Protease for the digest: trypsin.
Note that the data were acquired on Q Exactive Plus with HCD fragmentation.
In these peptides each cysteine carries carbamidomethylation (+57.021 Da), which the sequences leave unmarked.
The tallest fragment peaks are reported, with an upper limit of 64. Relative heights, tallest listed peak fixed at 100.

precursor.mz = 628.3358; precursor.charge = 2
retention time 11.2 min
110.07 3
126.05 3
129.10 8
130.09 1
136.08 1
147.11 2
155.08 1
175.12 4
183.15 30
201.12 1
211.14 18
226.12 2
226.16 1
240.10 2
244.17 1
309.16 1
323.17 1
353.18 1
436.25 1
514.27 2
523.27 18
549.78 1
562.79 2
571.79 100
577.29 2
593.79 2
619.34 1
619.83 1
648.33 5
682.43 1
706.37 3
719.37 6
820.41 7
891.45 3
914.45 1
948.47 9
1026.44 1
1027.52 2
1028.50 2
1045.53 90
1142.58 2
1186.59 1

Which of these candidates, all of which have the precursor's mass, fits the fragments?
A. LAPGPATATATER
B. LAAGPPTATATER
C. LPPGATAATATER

LPPGATAATATER, option C. Matching the b and y ions to the spectrum gives 7 for A, 5 for B and 13 for C.

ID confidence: high, 99%
Peak identities:
m/z 175.12: y1 +R
m/z 577.29: y5
m/z 648.33: y6 +A
m/z 719.37: y7 +A
m/z 820.41: y8 +T
m/z 891.45: y9 +A
m/z 948.47: y10 +G
m/z 1045.53: y11 +P
m/z 523.27: y11++
m/z 1142.58: y12 +P
m/z 571.79: y12++
m/z 211.14: b2 +LP
m/z 436.25: b5 +PGA
m/z 1027.52: y11-H2O
m/z 1028.50: y11-NH3
m/z 562.79: y12-H2O++
m/z 183.15: a2
m/z 619.83: parent-NH3++
m/z 155.08: PG internal
m/z 226.12: PGA internal
m/z 323.17: PPGA internal